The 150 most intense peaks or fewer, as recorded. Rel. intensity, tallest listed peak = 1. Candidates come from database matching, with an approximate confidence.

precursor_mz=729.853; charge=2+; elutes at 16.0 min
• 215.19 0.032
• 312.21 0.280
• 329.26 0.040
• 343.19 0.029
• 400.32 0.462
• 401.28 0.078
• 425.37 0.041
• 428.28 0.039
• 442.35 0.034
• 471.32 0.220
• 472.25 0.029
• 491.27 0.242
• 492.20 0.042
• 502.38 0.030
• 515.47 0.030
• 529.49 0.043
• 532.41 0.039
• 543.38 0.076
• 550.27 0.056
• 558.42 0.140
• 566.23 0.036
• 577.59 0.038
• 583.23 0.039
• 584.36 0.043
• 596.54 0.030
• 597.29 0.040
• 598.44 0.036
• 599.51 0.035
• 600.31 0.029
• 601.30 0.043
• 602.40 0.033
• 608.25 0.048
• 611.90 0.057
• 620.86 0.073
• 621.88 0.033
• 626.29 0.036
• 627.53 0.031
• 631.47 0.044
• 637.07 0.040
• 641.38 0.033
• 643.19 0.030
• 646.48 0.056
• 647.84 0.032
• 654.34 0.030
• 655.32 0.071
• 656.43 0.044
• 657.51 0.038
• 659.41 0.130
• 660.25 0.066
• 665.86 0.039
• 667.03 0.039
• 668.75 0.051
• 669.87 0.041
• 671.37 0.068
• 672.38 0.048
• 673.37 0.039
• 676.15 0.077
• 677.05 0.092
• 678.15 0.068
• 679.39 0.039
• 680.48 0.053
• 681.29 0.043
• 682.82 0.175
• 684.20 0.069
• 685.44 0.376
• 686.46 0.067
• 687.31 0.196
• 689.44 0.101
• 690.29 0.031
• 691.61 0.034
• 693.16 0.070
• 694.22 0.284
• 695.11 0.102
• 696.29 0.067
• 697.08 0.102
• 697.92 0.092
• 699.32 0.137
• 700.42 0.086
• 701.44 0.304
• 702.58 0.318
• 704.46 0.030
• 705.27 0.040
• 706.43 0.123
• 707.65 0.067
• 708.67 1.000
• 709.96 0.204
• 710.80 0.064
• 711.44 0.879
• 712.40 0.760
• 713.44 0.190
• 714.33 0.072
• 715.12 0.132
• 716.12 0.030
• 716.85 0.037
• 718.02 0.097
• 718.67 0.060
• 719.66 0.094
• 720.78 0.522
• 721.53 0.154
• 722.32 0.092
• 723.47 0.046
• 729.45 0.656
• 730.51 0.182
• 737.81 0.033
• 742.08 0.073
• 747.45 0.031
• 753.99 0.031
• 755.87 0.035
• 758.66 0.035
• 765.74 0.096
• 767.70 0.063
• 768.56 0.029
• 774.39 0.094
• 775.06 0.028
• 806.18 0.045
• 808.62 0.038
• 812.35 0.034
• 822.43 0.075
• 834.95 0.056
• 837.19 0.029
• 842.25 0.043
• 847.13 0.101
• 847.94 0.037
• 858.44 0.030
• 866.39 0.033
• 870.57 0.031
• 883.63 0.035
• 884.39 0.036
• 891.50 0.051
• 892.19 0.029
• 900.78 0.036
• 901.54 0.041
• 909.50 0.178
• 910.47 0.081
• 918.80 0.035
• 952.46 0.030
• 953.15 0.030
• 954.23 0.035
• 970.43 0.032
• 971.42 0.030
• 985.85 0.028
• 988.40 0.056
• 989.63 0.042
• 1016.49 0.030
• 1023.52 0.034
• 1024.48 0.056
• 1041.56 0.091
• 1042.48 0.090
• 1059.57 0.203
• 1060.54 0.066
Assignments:
720.78 prec-H2O(2+)
400.32 y4
685.44 y13-H2O(2+)
471.32 y5
1059.57 b10
909.50 y9
558.42 y6
659.41 y7
1041.56 b10-H2O
910.47 y9 isotope
401.28 y4 isotope
822.43 y8
1060.54 b10 isotope
660.25 y7 isotope
550.27 b5
891.50 y9-H2O
901.54 b8
532.41 b5-H2O
641.38 y7-H2O
472.25 y5 isotope
Possible sequences:
  AFSSR[Deamidated]SYTSAPGAR: 0.50
Precursor neutral mass: 1457.691 Da

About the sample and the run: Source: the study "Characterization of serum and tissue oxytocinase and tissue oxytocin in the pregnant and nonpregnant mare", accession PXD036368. The biological source of the sample is Equus caballus. The protease used was trypsin. The data come from Orbitrap Fusion. MS2 resolution: low (0.5 m/z tolerance).